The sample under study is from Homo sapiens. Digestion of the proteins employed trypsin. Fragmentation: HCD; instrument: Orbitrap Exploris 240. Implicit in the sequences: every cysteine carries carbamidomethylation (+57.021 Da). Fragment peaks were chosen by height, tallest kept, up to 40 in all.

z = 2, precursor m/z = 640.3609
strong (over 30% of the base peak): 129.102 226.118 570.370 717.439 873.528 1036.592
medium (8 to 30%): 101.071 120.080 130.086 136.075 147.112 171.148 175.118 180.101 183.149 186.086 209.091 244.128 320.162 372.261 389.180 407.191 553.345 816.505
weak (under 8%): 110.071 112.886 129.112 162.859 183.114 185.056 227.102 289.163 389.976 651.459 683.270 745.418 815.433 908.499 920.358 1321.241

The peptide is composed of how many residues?
Its length is 11 residues.

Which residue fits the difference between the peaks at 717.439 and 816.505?
The residue mass of valine (V) is 99.068, which matches the gap of 99.066.

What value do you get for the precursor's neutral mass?
1278.707 Da, found by subtracting 1.00728 from the m/z and multiplying the difference by 2.

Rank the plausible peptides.
DKYGVFPLRGK
ID confidence: 0.99

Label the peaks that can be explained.
F immonium	120.080
y1-H2O+	129.102
R immonium	129.112
y1-NH3+	130.086
Y immonium	136.075
y1+	147.112
b2-H2O+	226.118
b2-NH3+	227.102
b2+	244.128
YGV internal	320.162
b3-H2O+	389.180
b3+	407.191
y5-NH3+	553.345
y5+	570.370
y6+	717.439
y7+	816.505
y8+	873.528
y9+	1036.592

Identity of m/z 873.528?
The m/z 873.528 peak is y8+, meaning the last 8 residues (GVFPLRGK), charge 1+.

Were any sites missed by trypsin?
Number missed: 2, directly after K2 and R9.

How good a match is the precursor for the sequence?
Using the theoretical m/z of 640.3615, one obtains an error of -0.9 ppm.